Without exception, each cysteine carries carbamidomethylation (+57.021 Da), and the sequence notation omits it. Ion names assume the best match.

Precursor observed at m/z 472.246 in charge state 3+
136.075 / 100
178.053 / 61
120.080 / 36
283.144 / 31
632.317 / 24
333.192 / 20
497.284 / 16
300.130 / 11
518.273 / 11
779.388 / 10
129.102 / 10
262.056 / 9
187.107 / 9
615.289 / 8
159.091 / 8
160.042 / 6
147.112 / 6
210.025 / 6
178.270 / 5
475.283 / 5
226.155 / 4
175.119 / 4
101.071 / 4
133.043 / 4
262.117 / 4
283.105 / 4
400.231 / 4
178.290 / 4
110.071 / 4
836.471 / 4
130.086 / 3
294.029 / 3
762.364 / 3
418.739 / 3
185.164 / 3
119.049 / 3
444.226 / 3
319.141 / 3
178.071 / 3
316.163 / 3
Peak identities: 175.12 (y1) | 400.23 (y3) | 497.28 (y4) | 836.47 (y8) | 418.74 (y8^2) | 475.28 (y9^2) | 133.04 (a1) | 101.07 (imm Q) | 120.08 (imm F)
Match: CGTFLGGPKPPQR (leaning)
Precursor neutral mass: 1413.716 Da

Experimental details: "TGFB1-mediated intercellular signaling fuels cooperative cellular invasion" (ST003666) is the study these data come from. Sample from Homo sapiens. Experimental condition: material: conditioned medium; strain: follower subpopulation. The digesting enzyme was trypsin. The measurements used Thermo Orbitrap Fusion Lumos Tribrid as the mass spectrometer and HCD for fragmentation.